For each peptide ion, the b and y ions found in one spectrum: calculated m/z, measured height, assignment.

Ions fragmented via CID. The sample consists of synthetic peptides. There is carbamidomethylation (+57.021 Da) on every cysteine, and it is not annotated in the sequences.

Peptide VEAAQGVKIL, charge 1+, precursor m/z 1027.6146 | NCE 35
300.155 [1.0] (b3)
373.281 [3.0] (y3)
499.251 [4.0] (b5)
529.371 [3.0] (y5)
556.273 [2.0] (b6)
655.341 [22.0] (b7)
657.429 [3.0] (y6)
728.466 [2.0] (y7)
783.436 [8.0] (b8)
799.504 [14.0] (y8)
896.520 [100.0] (b9)

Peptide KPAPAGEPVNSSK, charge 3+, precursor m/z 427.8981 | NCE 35
226.155 [4.0] (b2)
261.655 [2.0] (b6 2+)
297.192 [3.0] (b3)
316.174 [100.0] (y6 2+)
326.177 [35.0] (b7 2+)
374.703 [4.0] (b8 2+)
380.695 [1.0] (y7 2+)
394.245 [1.0] (b4)
409.206 [3.0] (y8 2+)
435.220 [3.0] (y4)
465.282 [8.0] (b5)
522.303 [7.0] (b6)
524.775 [1.0] (b11 2+)
528.770 [1.0] (y11 2+)
534.288 [3.0] (y5)
631.341 [40.0] (y6)
651.346 [37.0] (b7)

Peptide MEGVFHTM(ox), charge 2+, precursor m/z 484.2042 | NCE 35
261.090 [39.0] (b2)
267.101 [4.0] (y2)
276.118 [1.0] (y4 2+)
318.112 [7.0] (b3)
325.652 [1.0] (y5 2+)
404.160 [8.0] (y3)
417.180 [16.0] (b4)
418.684 [6.0] (y7 2+)
551.228 [37.0] (y4)
564.249 [1.0] (b5)
650.297 [3.0] (y5)
701.308 [4.0] (b6)
707.318 [100.0] (y6)
802.355 [2.0] (b7)
836.361 [20.0] (y7)

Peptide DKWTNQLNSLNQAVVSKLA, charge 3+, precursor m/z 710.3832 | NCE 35
331.234 [3.0] (y3)
418.266 [5.0] (y4)
430.208 [1.0] (b3)
517.334 [9.0] (y5)
521.816 [1.0] (y10 2+)
531.256 [2.0] (b4)
544.262 [3.0] (b9 2+)
565.332 [2.0] (y11 2+)
600.804 [5.0] (b10 2+)
616.403 [10.0] (y6)
622.354 [3.0] (y12 2+)
645.299 [3.0] (b5)
657.826 [7.0] (b11 2+)
678.896 [5.0] (y13 2+)
687.440 [10.0] (y7)
721.855 [4.0] (b12 2+)
742.925 [3.0] (y14 2+)
757.373 [9.0] (b13 2+)
773.358 [2.0] (b6)
799.947 [3.0] (y15 2+)
806.908 [15.0] (b14 2+)
815.499 [2.0] (y8)
850.471 [1.0] (y16 2+)
856.442 [23.0] (b15 2+)
886.442 [3.0] (b7)
899.958 [14.0] (b16 2+)
929.541 [4.0] (y9)
943.510 [3.0] (y17 2+)
964.005 [100.0] (b17 2+)
1000.485 [2.0] (b8)
1020.547 [20.0] (b18 2+)
1087.517 [1.0] (b9)
1200.601 [2.0] (b10)

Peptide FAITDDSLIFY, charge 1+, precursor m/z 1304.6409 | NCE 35
433.245 [1.0] (b4)
548.271 [3.0] (b5)
663.298 [6.0] (b6)
750.330 [8.0] (b7)
863.415 [47.0] (b8)
973.451 [2.0] (y8)
976.499 [100.0] (b9)
1086.535 [2.0] (y9)
1123.567 [79.0] (b10)

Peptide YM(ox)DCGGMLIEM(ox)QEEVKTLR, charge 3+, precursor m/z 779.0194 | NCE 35
311.106 [4.0] (b2)
389.251 [2.0] (y3)
426.133 [3.0] (b3)
517.346 [2.0] (y4)
575.300 [3.0] (y9 2+)
586.164 [3.0] (b4)
616.414 [3.0] (y5)
639.822 [11.0] (y10 2+)
643.185 [3.0] (b5)
696.364 [9.0] (y11 2+)
700.207 [3.0] (b6)
745.457 [4.0] (y6)
752.906 [13.0] (y12 2+)
818.426 [4.0] (y13 2+)
831.247 [2.0] (b7)
846.937 [5.0] (y14 2+)
874.499 [2.0] (y7)
875.447 [21.0] (y15 2+)
944.331 [5.0] (b8)
955.463 [20.0] (y16 2+)
973.904 [2.0] (b16 2+)
1002.558 [3.0] (y8)
1012.976 [100.0] (y17 2+)
1024.428 [1.0] (b17 2+)
1057.415 [3.0] (b9)
1080.970 [2.0] (b18 2+)
1086.494 [6.0] (y18 2+)
1186.458 [1.0] (b10)

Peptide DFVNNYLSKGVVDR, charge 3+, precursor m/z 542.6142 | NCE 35
175.119 [4.0] (y1)
244.645 [1.0] (y4 2+)
263.103 [13.0] (b2)
290.146 [2.0] (y2)
337.203 [1.0] (y6 2+)
362.171 [4.0] (b3)
389.214 [19.0] (y3)
476.214 [4.0] (b4)
488.283 [8.0] (y4)
518.793 [3.0] (y9 2+)
569.780 [3.0] (b10 2+)
575.814 [9.0] (y10 2+)
619.314 [8.0] (b11 2+)
632.836 [26.0] (y11 2+)
668.848 [1.0] (b12 2+)
673.399 [3.0] (y6)
682.370 [100.0] (y12 2+)
753.320 [3.0] (b6)
755.904 [1.0] (y13 2+)
760.431 [1.0] (y7)
866.404 [1.0] (b7)
953.436 [1.0] (b8)